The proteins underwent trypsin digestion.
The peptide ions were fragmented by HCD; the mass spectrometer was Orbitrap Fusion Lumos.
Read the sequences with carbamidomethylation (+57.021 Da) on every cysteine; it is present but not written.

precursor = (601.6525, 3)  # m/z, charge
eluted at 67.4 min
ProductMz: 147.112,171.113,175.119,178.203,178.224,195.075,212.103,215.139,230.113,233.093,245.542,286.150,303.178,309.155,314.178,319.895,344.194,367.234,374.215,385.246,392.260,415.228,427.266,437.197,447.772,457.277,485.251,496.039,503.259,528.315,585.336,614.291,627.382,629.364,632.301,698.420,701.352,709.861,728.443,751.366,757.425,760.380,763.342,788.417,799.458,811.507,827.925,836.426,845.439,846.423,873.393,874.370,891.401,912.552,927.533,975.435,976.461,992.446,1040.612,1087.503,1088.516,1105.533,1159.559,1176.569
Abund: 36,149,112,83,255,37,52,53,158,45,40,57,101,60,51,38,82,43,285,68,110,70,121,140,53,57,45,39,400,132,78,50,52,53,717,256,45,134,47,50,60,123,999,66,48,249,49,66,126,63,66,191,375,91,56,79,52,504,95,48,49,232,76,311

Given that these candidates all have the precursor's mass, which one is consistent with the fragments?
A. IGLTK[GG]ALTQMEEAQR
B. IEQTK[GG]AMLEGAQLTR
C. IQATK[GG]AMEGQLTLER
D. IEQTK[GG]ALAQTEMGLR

Option A, IGLTK[GG]ALTQMEEAQR. Match counts for b and y ions: 20 for A, 2 for B, 2 for C and 2 for D.

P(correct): 99%
Fragment assignments: 175.12 -> y1, 303.18 -> y2, 374.22 -> y3, 503.26 -> y4, 632.30 -> y5, 763.34 -> y6, 891.40 -> y7, 992.45 -> y8, 1105.53 -> y9, 1176.57 -> y10, 709.86 -> y11^2, 760.38 -> y12^2, 845.44 -> y14^2, 171.11 -> b2, 385.25 -> b4, 627.38 -> b5, 698.42 -> b6, 811.51 -> b7, 912.55 -> b8, 1040.61 -> b9, 286.15 -> y2-NH3, 485.25 -> y4-H2O, 614.29 -> y5-H2O, 873.39 -> y7-H2O, 874.37 -> y7-NH3, 437.20 -> y7-H2O^2, 1088.52 -> y9-NH3, 701.35 -> y11-NH3^2, 836.43 -> y14-H2O^2, 367.23 -> b4-H2O, 447.77 -> b8-H2O^2, 212.10 -> internal-TQ-H2O, 215.14 -> internal-LT, 230.11 -> internal-TQ, 344.19 -> internal-TK[GG], 415.23 -> internal-TK[GG]A, 427.27 -> internal-K[GG]AL, 457.28 -> internal-LTK[GG], 528.32 -> internal-LTK[GG]A